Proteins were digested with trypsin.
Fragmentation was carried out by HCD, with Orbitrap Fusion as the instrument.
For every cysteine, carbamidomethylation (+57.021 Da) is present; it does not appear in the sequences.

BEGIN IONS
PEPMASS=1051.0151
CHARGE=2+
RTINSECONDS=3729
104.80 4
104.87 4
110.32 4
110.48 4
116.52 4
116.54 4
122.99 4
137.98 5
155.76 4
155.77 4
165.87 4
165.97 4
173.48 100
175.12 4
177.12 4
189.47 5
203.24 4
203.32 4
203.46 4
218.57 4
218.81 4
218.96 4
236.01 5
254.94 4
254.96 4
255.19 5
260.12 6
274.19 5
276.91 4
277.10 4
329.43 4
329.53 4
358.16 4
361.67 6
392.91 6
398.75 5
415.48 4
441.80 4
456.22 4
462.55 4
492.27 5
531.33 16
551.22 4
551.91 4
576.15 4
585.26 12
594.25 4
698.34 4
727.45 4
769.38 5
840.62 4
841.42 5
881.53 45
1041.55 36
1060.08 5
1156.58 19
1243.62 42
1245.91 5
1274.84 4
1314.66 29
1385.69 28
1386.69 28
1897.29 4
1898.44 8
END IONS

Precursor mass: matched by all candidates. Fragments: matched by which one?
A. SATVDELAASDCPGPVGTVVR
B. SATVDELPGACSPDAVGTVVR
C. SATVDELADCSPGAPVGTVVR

Which one? A, SATVDELAASDCPGPVGTVVR.

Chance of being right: 0.99
Interpreted peaks:
  175.12 y1+
  260.12 b3+
  274.19 y2+
  358.16 int(DEL)
  456.22 b5-H2O+
  531.33 y5+
  585.26 b6-H2O+
  698.34 b7-H2O+
  727.45 y7+
  769.38 b8-H2O+
  881.53 y9+
  1041.55 y10+
  1156.58 y11+
  1243.62 y12+
  1314.66 y13+
  1385.69 y14+
  1386.69 y14+ isotope